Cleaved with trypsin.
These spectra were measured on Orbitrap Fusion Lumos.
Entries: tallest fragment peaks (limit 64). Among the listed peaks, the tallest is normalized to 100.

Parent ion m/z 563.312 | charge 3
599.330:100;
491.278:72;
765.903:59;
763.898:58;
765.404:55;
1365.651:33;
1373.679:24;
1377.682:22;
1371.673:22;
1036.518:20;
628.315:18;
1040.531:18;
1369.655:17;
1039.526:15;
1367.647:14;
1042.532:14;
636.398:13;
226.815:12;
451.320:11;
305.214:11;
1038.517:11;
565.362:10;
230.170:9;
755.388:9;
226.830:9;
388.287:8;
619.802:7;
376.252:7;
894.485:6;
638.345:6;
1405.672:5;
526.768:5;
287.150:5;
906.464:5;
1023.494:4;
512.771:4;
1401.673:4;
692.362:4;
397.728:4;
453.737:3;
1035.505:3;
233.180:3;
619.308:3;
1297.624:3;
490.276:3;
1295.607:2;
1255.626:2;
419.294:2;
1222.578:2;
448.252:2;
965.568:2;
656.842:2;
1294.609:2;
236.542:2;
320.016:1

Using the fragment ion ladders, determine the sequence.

Since the precursor at m/z 563.312 has charge 3+, its neutral mass is 1686.914 Da.

Here is the y series, read from the C-terminus and starting from water plus a proton (19.018):
y1 451.320: +432.302 = K(+304.21)
y2 565.362: +114.042 = N
y3 636.398: +71.036 = A
y5 894.485: +258.087 = possibly E + E
What remains between the final y ion and the whole peptide (MH+)? 793.44 = an unassigned stretch

For the b series, read from the N-terminus and start from a proton (1.007):
b1 376.252: +375.245 = A with the terminal +304.21
b2 491.278: +115.026 = D
b3 638.345: +147.067 = F

The complement of y 894.485 lies 156.10 from b 638.345: R

Partial sequence: (tmtpro)-ADFR(258.087 Da)ANK(tmtpro).

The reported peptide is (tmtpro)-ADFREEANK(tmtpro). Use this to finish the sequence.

258.087 Da is EE, whose residues add up to 258.085.
The peptide's calculated mass is 1686.919 Da.

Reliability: 99%
Explained peaks: 305.214 -> cleaved tag, 376.252 -> b_1, 397.728 -> b_4(2+), 451.320 -> y_1, 453.737 -> b_5-NH3(2+), 491.278 -> b_2, 526.768 -> b_6(2+), 565.362 -> y_2, 599.330 -> y_7(2+), 619.308 -> b_8(2+), 636.398 -> y_3, 638.345 -> b_3, 656.842 -> y_8(2+), 894.485 -> y_5, 906.464 -> b_5-NH3, 1035.505 -> b_6-NH3